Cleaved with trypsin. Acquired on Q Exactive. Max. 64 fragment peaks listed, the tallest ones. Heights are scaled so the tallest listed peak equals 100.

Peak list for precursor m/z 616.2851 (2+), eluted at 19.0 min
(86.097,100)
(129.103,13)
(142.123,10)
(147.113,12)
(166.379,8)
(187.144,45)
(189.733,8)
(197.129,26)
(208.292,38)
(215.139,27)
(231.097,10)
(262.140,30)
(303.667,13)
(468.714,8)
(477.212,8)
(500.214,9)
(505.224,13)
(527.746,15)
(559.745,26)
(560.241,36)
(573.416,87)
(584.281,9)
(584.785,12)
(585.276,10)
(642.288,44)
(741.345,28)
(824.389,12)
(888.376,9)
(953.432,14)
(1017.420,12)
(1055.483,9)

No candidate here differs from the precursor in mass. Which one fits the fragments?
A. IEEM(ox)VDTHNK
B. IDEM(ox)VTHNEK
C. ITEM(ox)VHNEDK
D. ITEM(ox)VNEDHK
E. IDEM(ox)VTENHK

Final answer: C, ITEM(ox)VHNEDK. Matches among the b and y ions: 2 for A, 2 for B, 9 for C, 7 for D and 2 for E.

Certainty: 99%
Fragment assignments:
  86.097 immonium L/I
  129.103 y1-H2O+
  147.113 y1+
  187.144 a2+
  197.129 b2-H2O+
  215.139 b2+
  231.097 TE internal
  262.140 y2+
  477.212 b8-NH3++
  500.214 y8-H2O++
  505.224 y4+
  527.746 y9-CH4SO++
  559.745 y9++
  642.288 y5+
  741.345 y6+
  824.389 y7-CH4SO+
  888.376 y7+
  953.432 y8-CH4SO+
  1017.420 y8+